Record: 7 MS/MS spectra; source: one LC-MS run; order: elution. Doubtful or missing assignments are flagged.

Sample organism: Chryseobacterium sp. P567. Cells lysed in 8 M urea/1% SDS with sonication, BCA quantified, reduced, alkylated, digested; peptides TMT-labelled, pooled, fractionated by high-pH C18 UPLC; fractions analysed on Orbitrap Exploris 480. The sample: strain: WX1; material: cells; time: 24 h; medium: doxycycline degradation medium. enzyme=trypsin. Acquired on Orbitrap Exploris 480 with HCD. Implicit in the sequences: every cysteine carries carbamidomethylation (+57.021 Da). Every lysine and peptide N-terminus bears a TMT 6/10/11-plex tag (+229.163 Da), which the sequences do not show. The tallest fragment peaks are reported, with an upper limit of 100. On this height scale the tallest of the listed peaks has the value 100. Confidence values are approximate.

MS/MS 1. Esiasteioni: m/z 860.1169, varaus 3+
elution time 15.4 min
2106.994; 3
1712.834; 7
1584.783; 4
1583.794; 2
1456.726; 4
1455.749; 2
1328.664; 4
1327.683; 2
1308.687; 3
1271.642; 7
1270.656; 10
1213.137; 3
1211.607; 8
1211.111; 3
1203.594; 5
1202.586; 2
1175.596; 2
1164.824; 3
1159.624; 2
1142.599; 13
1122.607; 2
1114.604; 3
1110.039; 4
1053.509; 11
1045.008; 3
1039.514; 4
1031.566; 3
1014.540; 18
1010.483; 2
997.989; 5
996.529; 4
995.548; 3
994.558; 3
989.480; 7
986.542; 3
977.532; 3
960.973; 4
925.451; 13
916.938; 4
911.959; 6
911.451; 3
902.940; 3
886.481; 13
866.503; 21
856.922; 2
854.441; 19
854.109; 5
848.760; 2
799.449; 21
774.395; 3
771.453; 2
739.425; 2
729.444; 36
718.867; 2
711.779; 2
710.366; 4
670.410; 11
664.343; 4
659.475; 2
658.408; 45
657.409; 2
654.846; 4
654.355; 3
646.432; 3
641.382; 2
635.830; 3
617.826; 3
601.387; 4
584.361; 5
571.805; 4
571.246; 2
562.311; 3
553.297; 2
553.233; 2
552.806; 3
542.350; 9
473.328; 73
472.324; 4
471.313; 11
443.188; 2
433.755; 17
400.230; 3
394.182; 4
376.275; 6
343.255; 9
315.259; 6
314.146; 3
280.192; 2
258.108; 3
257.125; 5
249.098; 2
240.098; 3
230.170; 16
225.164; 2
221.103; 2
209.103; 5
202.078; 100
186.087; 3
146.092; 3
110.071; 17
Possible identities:
- LQAQESQQQGQ(deam)QQHAGQPK (tentative, 50%)
- LQAQESQQQGQQQ(deam)HAGQPK (doubtful, 35%)
- LQAQESQQQGQQ(deam)QHAGQPK (doubtful, 15%)
The peaks do not settle the modification site.
Fragment matches (best match): 110.071 (imm. H) | 186.087 (internal-QG) | 209.103 (internal-HA) | 230.170 (intact tag) | 240.098 (internal-QE-H2O) | 257.125 (internal-QQ) | 258.108 (internal-QE) | 314.146 (internal-QQG) | 315.259 (a1) | 343.255 (b1) | 376.275 (y1) | 394.182 (internal-QQH) | 433.755 (y6²⁺) | 443.188 (internal-QQGQ(deam)) | 471.313 (b2) | 473.328 (y2) | 542.350 (b3) | 553.297 (y8-NH3²⁺) | 584.361 (y3-NH3) | 601.387 (y3) | 617.826 (y9-NH3²⁺) | 641.382 (y4-NH3) | 654.846 (y10²⁺) | 658.408 (y4) | 670.410 (b4) | 710.366 (y11-NH3²⁺) | 729.444 (y5) | 771.453 (a5) | 774.395 (y12-NH3²⁺) | 799.449 (b5) | 854.109 (precursor-H2O³⁺) | 854.441 (precursor-NH3³⁺) | 866.503 (y6) | 886.481 (b6) | 916.938 (b14-NH3²⁺) | 925.451 (b14²⁺) | 960.973 (b15²⁺) | 977.532 (y7-NH3) | 986.542 (a7) | 989.480 (b16²⁺) | 994.558 (y7) | 996.529 (b7-H2O) | 1010.483 (y16-NH3²⁺) | 1014.540 (b7) | 1053.509 (b17²⁺) | 1110.039 (y18-NH3²⁺) | 1114.604 (a8) | 1142.599 (b8) | 1270.656 (b9) | 1308.687 (y10) | 1327.683 (b10) | 1456.726 (b11) | 1584.783 (b12) | 1712.834 (b13)

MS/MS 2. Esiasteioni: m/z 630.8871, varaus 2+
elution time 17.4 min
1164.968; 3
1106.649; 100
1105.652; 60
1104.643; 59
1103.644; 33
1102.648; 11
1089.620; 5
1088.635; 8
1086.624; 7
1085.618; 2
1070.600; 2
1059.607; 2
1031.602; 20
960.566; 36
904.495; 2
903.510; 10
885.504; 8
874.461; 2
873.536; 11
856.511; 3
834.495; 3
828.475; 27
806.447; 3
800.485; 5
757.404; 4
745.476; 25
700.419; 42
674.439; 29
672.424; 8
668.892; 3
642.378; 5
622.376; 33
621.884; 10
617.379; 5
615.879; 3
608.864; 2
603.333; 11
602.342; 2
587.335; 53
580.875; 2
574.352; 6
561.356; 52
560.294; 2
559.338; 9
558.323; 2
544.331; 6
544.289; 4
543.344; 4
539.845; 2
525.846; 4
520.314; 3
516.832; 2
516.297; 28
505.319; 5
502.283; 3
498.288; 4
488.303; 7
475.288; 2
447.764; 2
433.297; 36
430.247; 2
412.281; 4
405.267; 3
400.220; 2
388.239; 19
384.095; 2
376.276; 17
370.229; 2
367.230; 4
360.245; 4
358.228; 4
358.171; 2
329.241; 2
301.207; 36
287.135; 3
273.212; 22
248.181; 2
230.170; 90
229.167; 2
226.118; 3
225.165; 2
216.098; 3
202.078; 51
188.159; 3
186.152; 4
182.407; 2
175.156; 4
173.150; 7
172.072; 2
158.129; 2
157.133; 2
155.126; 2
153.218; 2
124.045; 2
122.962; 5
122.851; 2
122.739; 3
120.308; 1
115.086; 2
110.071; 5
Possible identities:
- ASQAIQGK (confident, 99%)
Fragment matches: 216.098 (internal-SQ) | 230.170 (intact tag) | 273.212 (a1) | 287.135 (internal-SQA) | 301.207 (b1) | 360.245 (a2) | 370.229 (b2-H2O) | 376.276 (y1) | 388.239 (b2) | 400.220 (internal-SQAI) | 433.297 (y2) | 488.303 (a3) | 498.288 (b3-H2O) | 516.297 (b3) | 543.344 (y3-H2O) | 544.331 (y3-NH3) | 559.338 (a4) | 561.356 (y3) | 587.335 (b4) | 621.884 (precursor-H2O²⁺) | 622.376 (precursor-NH3²⁺) | 672.424 (a5) | 674.439 (y4) | 700.419 (b5) | 745.476 (y5) | 800.485 (a6) | 828.475 (b6) | 856.511 (y6-NH3) | 873.536 (y6) | 885.504 (b7) | 960.566 (y7)

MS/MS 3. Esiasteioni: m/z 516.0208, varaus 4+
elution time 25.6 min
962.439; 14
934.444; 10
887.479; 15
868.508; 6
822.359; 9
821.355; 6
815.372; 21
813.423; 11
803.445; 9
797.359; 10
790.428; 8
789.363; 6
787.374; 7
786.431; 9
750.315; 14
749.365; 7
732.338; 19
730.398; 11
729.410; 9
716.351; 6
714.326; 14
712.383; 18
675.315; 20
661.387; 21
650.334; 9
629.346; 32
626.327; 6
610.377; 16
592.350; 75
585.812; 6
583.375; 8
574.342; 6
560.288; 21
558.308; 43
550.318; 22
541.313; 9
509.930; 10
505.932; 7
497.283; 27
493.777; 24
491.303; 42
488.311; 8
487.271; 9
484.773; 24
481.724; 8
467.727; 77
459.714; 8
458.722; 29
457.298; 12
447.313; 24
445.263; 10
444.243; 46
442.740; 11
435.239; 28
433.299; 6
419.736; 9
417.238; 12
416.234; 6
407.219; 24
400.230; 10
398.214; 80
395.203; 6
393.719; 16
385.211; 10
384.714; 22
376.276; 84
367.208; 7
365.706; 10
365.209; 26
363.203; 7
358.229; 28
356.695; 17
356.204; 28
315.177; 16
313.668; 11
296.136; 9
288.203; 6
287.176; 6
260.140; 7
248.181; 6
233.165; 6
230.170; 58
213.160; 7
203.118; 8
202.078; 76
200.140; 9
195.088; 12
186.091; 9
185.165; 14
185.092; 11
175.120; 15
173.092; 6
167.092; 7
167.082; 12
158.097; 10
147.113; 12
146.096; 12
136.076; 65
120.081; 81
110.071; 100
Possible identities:
- QSN(-nh3)DGTFLVTGHTDK (leaning, 70%)
Fragment matches: 110.071 (imm. H) | 120.081 (imm. F) | 167.092 (internal-GH-CO) | 185.165 (internal-LV-CO) | 195.088 (internal-GH) | 213.160 (internal-LV) | 230.170 (intact tag) | 296.136 (internal-TGH) | 356.204 (y4-H2O²⁺) | 356.695 (y4-NH3²⁺) | 358.229 (b1) | 365.209 (y4²⁺) | 376.276 (y1) | 384.714 (y5-H2O²⁺) | 393.719 (y5²⁺) | 395.203 (internal-VTGH) | 416.234 (y9³⁺) | 435.239 (y6-H2O²⁺) | 444.243 (y6²⁺) | 445.263 (b2) | 484.773 (y7-H2O²⁺) | 491.303 (y2) | 493.777 (y7²⁺) | 541.313 (y8-H2O²⁺) | 550.318 (y8²⁺) | 574.342 (y3-H2O) | 592.350 (y3) | 712.383 (y4-NH3) | 714.326 (b5) | 729.410 (y4) | 786.431 (y5) | 787.374 (a6) | 797.359 (b6-H2O) | 815.372 (b6) | 887.479 (y6) | 934.444 (a7) | 962.439 (b7)

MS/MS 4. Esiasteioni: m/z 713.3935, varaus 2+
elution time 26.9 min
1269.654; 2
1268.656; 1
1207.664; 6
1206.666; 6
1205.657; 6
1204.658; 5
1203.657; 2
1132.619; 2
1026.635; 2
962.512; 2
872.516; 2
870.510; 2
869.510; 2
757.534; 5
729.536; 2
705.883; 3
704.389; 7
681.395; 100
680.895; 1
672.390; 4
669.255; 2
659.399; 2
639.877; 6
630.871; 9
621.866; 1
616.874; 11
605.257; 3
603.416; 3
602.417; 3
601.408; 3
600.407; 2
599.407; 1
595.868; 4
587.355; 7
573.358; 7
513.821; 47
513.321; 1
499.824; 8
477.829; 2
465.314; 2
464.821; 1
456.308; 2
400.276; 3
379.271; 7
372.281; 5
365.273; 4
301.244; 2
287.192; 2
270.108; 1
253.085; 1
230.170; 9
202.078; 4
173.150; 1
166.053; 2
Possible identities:
- GIKPGDFSM(ox) (confident, 99%)
Fragment matches: 166.053 (y1) | 230.170 (intact tag) | 253.085 (y2) | 270.108 (internal-PGD) | 287.192 (b1) | 372.281 (a2) | 400.276 (b2) | 456.308 (b5²⁺) | 513.821 (b6²⁺) | 587.355 (b7²⁺) | 605.257 (y6-CH4SO) | 621.866 (b8-H2O²⁺) | 630.871 (b8²⁺) | 669.255 (y6) | 681.395 (precursor-CH4SO²⁺) | 704.389 (precursor-H2O²⁺) | 729.536 (a3) | 757.534 (b3) | 962.512 (y7-CH4SO) | 1026.635 (b6)

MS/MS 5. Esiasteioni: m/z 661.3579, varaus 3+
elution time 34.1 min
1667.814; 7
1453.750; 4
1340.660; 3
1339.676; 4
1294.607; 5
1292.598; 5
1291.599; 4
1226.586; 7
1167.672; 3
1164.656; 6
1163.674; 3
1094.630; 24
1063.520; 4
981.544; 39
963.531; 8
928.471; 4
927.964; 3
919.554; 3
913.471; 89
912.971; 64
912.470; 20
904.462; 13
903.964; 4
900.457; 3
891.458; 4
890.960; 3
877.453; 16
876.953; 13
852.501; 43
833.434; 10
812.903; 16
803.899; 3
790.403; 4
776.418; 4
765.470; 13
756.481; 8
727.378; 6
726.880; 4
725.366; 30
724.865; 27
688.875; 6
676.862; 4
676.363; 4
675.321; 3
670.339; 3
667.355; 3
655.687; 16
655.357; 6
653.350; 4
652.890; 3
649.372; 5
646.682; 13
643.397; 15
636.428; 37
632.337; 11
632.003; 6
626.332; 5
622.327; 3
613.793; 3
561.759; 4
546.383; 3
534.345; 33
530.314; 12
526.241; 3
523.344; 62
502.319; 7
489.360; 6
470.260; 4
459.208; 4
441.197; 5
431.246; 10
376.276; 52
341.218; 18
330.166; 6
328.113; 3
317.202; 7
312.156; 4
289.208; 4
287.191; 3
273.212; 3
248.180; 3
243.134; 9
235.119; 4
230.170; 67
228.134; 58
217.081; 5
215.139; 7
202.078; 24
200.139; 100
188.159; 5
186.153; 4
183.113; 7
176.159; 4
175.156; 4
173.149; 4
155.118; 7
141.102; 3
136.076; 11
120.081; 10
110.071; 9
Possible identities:
- SNVLIYYTQDGTK and a sodium ion in place of a proton (+21.982 Da), position not fixed by the fragments (fairly confident, 90%)
Fragment matches: 136.076 (imm. Y) | 230.170 (intact tag) | 289.208 (a1) | 317.202 (b1) | 376.276 (y1) | 431.246 (b2) | 502.319 (a3) | 530.314 (b3) | 534.345 (y3) | 613.793 (y8²⁺) | 643.397 (b4) | 655.357 (precursor-H2O³⁺) | 655.687 (precursor-NH3³⁺) | 670.339 (y9²⁺) | 726.880 (y10²⁺) | 727.378 (y10²⁺ M+1) | 756.481 (b5) | 776.418 (y11²⁺) | 833.434 (y12²⁺) | 900.457 (y6) | 1063.520 (y7) | 1226.586 (y8) | 1339.676 (y9)

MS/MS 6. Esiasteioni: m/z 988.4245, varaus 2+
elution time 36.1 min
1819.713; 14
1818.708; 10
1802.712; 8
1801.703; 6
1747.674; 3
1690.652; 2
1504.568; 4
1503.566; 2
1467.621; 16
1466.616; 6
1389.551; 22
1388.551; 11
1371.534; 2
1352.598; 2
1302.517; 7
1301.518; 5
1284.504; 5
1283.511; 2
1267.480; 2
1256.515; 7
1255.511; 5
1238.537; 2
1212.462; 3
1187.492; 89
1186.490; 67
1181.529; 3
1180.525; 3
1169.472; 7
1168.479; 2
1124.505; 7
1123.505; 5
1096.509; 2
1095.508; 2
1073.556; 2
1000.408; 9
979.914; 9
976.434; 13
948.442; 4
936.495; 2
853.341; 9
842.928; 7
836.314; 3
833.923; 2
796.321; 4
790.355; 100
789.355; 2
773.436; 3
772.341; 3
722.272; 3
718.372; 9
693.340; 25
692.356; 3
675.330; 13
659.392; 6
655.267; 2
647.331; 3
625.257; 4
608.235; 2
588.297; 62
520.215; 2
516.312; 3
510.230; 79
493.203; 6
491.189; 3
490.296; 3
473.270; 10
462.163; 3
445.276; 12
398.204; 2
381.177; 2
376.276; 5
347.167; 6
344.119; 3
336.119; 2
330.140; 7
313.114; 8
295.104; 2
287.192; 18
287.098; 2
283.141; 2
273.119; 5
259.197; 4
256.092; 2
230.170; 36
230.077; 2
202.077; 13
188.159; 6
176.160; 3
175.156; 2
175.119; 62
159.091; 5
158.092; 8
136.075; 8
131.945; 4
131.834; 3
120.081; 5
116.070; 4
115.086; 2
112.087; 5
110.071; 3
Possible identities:
- GWDSN(deam)WFGGNDYGDR (confident, 99%)
Fragment matches: 112.087 (imm. R-NH3) | 120.081 (imm. F) | 136.075 (imm. Y) | 158.092 (y1-NH3) | 159.091 (imm. W) | 175.119 (y1) | 230.077 (internal-ND) | 230.170 (intact tag) | 259.197 (a1) | 273.119 (y2-NH3) | 287.098 (internal-GND) | 287.192 (b1) | 330.140 (y3-NH3) | 336.119 (internal-DYG) | 344.119 (internal-GGND) | 347.167 (y3) | 445.276 (a2) | 473.270 (b2) | 493.203 (y4-NH3) | 510.230 (y4) | 588.297 (b3) | 608.235 (y5-NH3) | 625.257 (y5) | 647.331 (a4) | 675.330 (b4) | 722.272 (y6-NH3) | 772.341 (b5-H2O) | 790.355 (b5) | 796.321 (y7) | 836.314 (y8-NH3) | 853.341 (y8) | 948.442 (a6) | 976.434 (b6) | 979.914 (precursor-NH3²⁺) | 1000.408 (y9) | 1095.508 (a7) | 1096.509 (a7 M+1) | 1123.505 (b7) | 1124.505 (b7 M+1) | 1168.479 (y10-H2O) | 1169.472 (y10-NH3) | 1180.525 (b8) | 1181.529 (b8 M+1) | 1186.490 (y10) | 1187.492 (y10 M+1) | 1283.511 (y11-H2O) | 1301.518 (y11) | 1302.517 (y11 M+1) | 1371.534 (y12-NH3) | 1388.551 (y12) | 1466.616 (b11) | 1503.566 (y13)

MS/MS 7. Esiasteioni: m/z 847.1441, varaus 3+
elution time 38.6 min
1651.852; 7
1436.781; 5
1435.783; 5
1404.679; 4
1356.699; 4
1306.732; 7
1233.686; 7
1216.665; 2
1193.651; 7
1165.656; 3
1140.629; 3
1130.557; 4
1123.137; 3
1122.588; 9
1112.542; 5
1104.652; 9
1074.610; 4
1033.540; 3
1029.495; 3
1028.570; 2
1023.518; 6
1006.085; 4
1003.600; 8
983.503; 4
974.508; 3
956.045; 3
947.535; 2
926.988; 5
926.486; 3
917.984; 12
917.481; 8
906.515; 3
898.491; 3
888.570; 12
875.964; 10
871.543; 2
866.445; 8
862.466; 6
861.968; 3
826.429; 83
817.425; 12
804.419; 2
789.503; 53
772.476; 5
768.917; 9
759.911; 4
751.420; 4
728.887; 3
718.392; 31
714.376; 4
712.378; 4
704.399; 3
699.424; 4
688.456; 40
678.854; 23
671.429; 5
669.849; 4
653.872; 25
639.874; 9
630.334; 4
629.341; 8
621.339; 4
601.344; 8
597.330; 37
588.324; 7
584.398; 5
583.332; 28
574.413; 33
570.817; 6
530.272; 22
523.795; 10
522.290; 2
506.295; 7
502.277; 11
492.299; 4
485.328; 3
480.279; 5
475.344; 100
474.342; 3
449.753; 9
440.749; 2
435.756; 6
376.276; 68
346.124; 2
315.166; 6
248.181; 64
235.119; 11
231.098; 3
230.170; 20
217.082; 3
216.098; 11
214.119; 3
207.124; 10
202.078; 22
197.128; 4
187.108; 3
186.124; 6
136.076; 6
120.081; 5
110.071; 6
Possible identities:
- Q(-nh3)IAPHVTSFIETDVTNVVK (leaning, 65%)
Fragment matches: 110.071 (imm. H) | 120.081 (imm. F) | 186.124 (internal-NV-CO) | 207.124 (internal-PH-CO) | 214.119 (internal-NV) | 216.098 (internal-TN) | 217.082 (internal-TD) | 230.170 (intact tag) | 231.098 (internal-ET) | 235.119 (internal-PH) | 315.166 (internal-VTN) | 346.124 (internal-ETD) | 376.276 (y1) | 475.344 (y2) | 480.279 (b7²⁺) | 523.795 (b8²⁺) | 574.413 (y3) | 588.324 (b9-H2O²⁺) | 597.330 (b9²⁺) | 653.872 (b10²⁺) | 671.429 (y4-NH3) | 688.456 (y4) | 718.392 (b11²⁺) | 759.911 (b12-H2O²⁺) | 768.917 (b12²⁺) | 772.476 (y5-NH3) | 789.503 (y5) | 817.425 (b13-H2O²⁺) | 826.429 (b13²⁺) | 871.543 (y6-NH3) | 875.964 (b14²⁺) | 888.570 (y6) | 917.481 (b15-H2O²⁺) | 917.984 (b15-H2O²⁺ M+1) | 926.486 (b15²⁺) | 926.988 (b15²⁺ M+1) | 974.508 (b16-H2O²⁺) | 983.503 (b16²⁺) | 1003.600 (y7) | 1028.570 (b8-H2O) | 1104.652 (y8) | 1165.656 (a9) | 1193.651 (b9) | 1216.665 (y9-NH3) | 1233.686 (y9) | 1306.732 (b10) | 1435.783 (b11) | 1436.781 (b11 M+1) | 1651.852 (b13)